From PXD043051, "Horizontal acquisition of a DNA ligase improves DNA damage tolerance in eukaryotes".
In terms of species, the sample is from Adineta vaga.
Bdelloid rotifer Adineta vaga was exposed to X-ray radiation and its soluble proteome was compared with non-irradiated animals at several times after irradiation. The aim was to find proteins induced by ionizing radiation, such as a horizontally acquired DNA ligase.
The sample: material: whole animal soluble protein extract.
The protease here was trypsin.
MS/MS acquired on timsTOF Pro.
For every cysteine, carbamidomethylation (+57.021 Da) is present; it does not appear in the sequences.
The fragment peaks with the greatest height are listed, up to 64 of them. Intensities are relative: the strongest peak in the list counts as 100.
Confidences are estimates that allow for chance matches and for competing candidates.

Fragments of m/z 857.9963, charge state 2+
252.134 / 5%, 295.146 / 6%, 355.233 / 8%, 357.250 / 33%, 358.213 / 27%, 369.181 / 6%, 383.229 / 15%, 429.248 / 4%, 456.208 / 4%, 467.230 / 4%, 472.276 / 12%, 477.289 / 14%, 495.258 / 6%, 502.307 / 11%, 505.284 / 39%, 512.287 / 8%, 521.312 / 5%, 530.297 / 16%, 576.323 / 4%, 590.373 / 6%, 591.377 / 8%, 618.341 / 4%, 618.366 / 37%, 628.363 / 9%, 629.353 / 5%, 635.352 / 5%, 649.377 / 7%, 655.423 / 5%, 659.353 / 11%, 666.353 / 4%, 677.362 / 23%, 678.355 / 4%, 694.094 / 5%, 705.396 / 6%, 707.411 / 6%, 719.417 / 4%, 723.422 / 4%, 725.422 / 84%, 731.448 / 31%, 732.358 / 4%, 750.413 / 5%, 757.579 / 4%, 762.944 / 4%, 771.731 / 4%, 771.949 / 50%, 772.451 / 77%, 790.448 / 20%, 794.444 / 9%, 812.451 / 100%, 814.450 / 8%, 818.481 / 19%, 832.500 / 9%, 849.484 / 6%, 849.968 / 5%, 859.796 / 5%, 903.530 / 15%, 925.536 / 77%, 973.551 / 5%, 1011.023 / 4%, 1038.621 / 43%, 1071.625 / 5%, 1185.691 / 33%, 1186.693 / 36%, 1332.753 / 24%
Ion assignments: y3+ +PLK at 357.250; y4+ +D at 472.276; y6+ +GV at 628.363; y7+ +P at 725.422; y8+ +S at 812.451; y9+ +L at 925.536; y10+ +I at 1038.621; y11+ +F at 1185.691; y12+ +F at 1332.753; y13++ +I at 723.422; y14++ +P at 771.949; b4+ at 383.229; b5+ +F at 530.297; b6+ +F at 677.362; b7+ +I at 790.448; b8+ +L at 903.530; y7-H2O+ at 707.411; y8-H2O+ at 794.444; y14-H2O++ at 762.944; b3-H2O+ at 252.134; b5-H2O+ at 512.287; b6-H2O+ at 659.353; a4+ at 355.233; prec-NH3++ at 849.484; internal FF at 295.146; internal PIF at 358.213; internal PIFF at 505.284; internal IFFI at 521.312; internal PIFFI at 618.366; internal PIFFIL at 731.448; y14++ iso1 at 772.451; y11+ iso1 at 1186.693
Best candidate: ATPIFFILSPGVDPLK
Match confidence: secure, 99%
Precursor error: +4.4 ppm
Measured neutral mass: 1713.978 Da
Order not shown by the fragments: A1-T2, G11-V12, P14-K16